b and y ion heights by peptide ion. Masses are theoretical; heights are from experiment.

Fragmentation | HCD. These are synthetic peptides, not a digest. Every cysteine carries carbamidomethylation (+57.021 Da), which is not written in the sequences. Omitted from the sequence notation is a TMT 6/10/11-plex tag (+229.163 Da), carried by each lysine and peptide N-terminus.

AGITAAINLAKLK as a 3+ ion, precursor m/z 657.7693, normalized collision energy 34
> 917.6548: I = 33 y4
> 846.6177: I = 33 y3
> 836.0503: I = 67 y12²⁺
> 798.5161: I = 33 b12²⁺
> 750.9975: I = 67 y10²⁺
> 741.9741: I = 100 b11²⁺
> 714.4348: I = 67 b6
> 572.8945: I = 67 y6²⁺
> 489.3598: I = 67 y2
> 471.3128: I = 33 b3
> 459.3311: I = 33 y4²⁺
> 376.2757: I = 67 y1
> 301.2073: I = 33 b1

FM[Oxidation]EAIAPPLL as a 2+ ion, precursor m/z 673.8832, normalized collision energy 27
> 1005.5276: I = 1 b7
> 908.4749: I = 83 b6
> 837.4378: I = 19 b5
> 724.3537: I = 5 b4
> 653.3166: I = 2 b3
> 510.3286: I = 7 y5
> 439.2915: I = 100 y4
> 342.2387: I = 7 y3

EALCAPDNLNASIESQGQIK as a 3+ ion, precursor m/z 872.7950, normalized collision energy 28
> 1398.6885: I = 1 b11
> 1327.6514: I = 1 b10
> 1218.6891: I = 2 y9
> 1213.6084: I = 2 b9
> 1131.6571: I = 1 y8
> 1100.5244: I = 2 b8
> 1018.5731: I = 7 y7
> 986.4814: I = 1 b7
> 889.5305: I = 6 y6
> 873.4652: I = 100 y14²⁺
> 802.4984: I = 3 y5
> 774.4017: I = 12 b5
> 703.3646: I = 3 b4
> 674.4398: I = 9 y4
> 617.4184: I = 2 y3
> 543.3340: I = 2 b3
> 489.3598: I = 5 y2
> 376.2757: I = 10 y1

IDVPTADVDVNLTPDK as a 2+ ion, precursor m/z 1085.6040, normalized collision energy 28
> 1712.9268: I = 5 y14
> 1613.8584: I = 21 y13
> 1582.8525: I = 11 b13
> 1481.8049: I = 5 b12
> 1254.6779: I = 5 b10
> 1229.6938: I = 16 y9
> 1155.6095: I = 21 b9
> 1130.6255: I = 11 y8
> 1040.5825: I = 11 b8
> 1015.5985: I = 21 y7
> 941.5141: I = 26 b7
> 916.5301: I = 16 y6
> 826.4872: I = 11 b6
> 802.4872: I = 11 y5
> 689.4031: I = 26 y4
> 588.3555: I = 100 y3
> 557.3496: I = 100 b3
> 458.2812: I = 95 b2
> 376.2757: I = 79 y1
> 343.2543: I = 21 b1

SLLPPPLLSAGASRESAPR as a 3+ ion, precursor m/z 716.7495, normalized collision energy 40
> 1508.8180: I = 6 y15
> 1201.6284: I = 5 y12
> 1088.5443: I = 8 y11
> 947.6127: I = 6 b7
> 930.4752: I = 5 y9
> 916.5231: I = 6 y18²⁺
> 859.9810: I = 9 y17²⁺
> 803.4390: I = 82 y16²⁺
> 754.9126: I = 40 y15²⁺
> 706.3862: I = 17 y14²⁺
> 640.4232: I = 4 b4
> 559.2834: I = 2 y5
> 543.3704: I = 100 b3
> 430.2863: I = 54 b2
> 343.2088: I = 3 y3
> 317.2022: I = 36 b1
> 272.1717: I = 10 y2
> 175.1190: I = 32 y1

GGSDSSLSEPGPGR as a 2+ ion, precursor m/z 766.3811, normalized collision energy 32
> 1357.6433: I = 4 b13
> 1245.5706: I = 3 y13
> 1203.5691: I = 5 b11
> 1188.5491: I = 2 y12
> 1146.5476: I = 1 b10
> 1101.5171: I = 2 y11
> 1049.4949: I = 66 b9
> 986.4902: I = 35 y10
> 920.4523: I = 13 b8
> 899.4581: I = 3 y9
> 833.4202: I = 10 b7
> 812.4261: I = 3 y8
> 720.3362: I = 8 b6
> 699.3420: I = 4 y7
> 633.3041: I = 4 b5
> 612.3100: I = 2 y6
> 546.2721: I = 44 b4
> 483.2674: I = 100 y5
> 431.2452: I = 3 b3
> 386.2146: I = 2 y4
> 344.2131: I = 3 b2
> 329.1932: I = 3 y3
> 287.1917: I = 5 b1
> 175.1190: I = 6 y1

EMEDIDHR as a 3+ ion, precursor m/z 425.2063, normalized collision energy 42
> 734.3228: I = 25 b4
> 655.3158: I = 3 y5
> 619.2959: I = 17 b3
> 540.2889: I = 3 y4
> 490.2533: I = 32 b2
> 427.2048: I = 12 y3
> 359.2128: I = 80 b1
> 312.1779: I = 100 y2
> 270.6481: I = 1 y4²⁺
> 214.1060: I = 3 y3²⁺
> 175.1190: I = 51 y1
> 156.5926: I = 7 y2²⁺

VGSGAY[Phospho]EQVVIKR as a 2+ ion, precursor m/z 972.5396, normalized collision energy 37
> 1769.9603: I = 12 b12
> 1615.8407: I = 27 y12
> 1558.8192: I = 11 y11
> 1471.7871: I = 12 y10
> 1412.7024: I = 7 b11
> 1299.6184: I = 14 b10
> 1200.5499: I = 18 b9
> 1101.4816: I = 16 b8
> 1100.6989: I = 7 y7
> 973.4230: I = 17 b7
> 971.6563: I = 19 y6
> 885.4838: I = 24 b12²⁺
> 843.5977: I = 7 y5
> 808.4240: I = 20 y12²⁺
> 779.9132: I = 9 y11²⁺
> 744.5293: I = 25 y4
> 736.3972: I = 11 y10²⁺
> 645.4609: I = 26 y3
> 601.3507: I = 30 b5
> 532.3768: I = 30 y2
> 530.3136: I = 24 b4
> 473.2921: I = 33 b3
> 386.2601: I = 46 b2
> 329.2386: I = 100 b1
> 175.1190: I = 82 y1

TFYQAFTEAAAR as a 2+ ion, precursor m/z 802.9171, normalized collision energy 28
> 1430.7153: I = 14 b11
> 1288.6411: I = 13 b9
> 1274.6165: I = 39 y11
> 1217.6040: I = 30 b8
> 1127.5480: I = 40 y10
> 1088.5614: I = 13 b7
> 987.5137: I = 21 b6
> 964.4847: I = 35 y9
> 840.4453: I = 48 b5
> 836.4261: I = 46 y8
> 769.4082: I = 51 b4
> 765.3890: I = 27 y7
> 641.3496: I = 45 b3
> 618.3206: I = 13 y6
> 517.2729: I = 8 y5
> 478.2863: I = 60 b2
> 388.2303: I = 100 y4
> 331.2179: I = 99 b1
> 317.1932: I = 9 y3
> 246.1561: I = 8 y2
> 175.1190: I = 76 y1

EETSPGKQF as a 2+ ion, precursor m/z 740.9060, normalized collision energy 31
> 1187.6672: I = 3 b7
> 1122.5992: I = 28 y8
> 993.5566: I = 37 y7
> 892.5090: I = 31 y6
> 830.4093: I = 5 b6
> 805.4769: I = 100 y5
> 708.4242: I = 9 y4
> 676.3351: I = 65 b4
> 658.3665: I = 73 b8²⁺
> 651.4027: I = 8 y3
> 594.3373: I = 49 b7²⁺
> 589.3031: I = 34 b3
> 488.2554: I = 39 b2
> 403.2421: I = 3 y5²⁺
> 359.2128: I = 28 b1